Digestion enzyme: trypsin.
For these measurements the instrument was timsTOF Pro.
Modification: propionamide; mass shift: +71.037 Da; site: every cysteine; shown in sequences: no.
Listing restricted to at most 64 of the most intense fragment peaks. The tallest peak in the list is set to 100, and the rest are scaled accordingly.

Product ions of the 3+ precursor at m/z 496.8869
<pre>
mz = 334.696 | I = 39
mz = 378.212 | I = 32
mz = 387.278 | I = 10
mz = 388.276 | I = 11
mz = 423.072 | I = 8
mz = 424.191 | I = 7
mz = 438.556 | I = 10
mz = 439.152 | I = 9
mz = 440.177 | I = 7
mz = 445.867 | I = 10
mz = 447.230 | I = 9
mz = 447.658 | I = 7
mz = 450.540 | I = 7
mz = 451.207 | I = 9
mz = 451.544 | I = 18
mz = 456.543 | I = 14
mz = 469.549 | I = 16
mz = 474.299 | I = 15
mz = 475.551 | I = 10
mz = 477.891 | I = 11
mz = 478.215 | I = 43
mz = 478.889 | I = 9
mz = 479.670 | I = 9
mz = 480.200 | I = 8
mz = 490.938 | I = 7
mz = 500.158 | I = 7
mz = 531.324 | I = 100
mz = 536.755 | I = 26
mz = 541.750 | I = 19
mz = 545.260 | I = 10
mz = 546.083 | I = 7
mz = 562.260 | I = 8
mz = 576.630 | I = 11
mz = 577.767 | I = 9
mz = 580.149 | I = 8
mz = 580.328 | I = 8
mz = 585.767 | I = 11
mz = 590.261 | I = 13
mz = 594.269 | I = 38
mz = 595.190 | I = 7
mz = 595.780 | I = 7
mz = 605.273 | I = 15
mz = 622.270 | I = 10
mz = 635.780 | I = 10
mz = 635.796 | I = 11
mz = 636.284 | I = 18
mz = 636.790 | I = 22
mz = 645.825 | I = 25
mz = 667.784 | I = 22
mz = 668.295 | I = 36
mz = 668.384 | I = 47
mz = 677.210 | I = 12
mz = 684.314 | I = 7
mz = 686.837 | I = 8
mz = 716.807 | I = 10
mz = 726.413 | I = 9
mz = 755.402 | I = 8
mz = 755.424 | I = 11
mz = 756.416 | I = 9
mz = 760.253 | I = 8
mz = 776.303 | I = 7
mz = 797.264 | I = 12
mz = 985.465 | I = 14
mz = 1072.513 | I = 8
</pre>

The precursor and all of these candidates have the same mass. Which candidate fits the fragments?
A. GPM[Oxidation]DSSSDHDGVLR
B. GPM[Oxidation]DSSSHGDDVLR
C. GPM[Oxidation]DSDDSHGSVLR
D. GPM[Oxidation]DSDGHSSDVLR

C, peptide GPM[Oxidation]DSDDSHGSVLR. Compare the matched b and y ions: 6 for A, 6 for B, 13 for C and 6 for D.

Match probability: 99%
Fragment matches: y6(2+) at 334.696, y7(2+) at 378.212, y3 at 387.278, b5-CH4SO at 440.177, y4 at 474.299, precursor-CH4SO(3+) at 475.551, b9(2+) at 479.670, y5 at 531.324, y10(2+) at 536.755, y11(2+) at 594.269, y12(2+) at 667.784, y6 at 668.384, int PM[Oxidation]DSDD at 677.210, y7 at 755.424, y9 at 985.465, y10 at 1072.513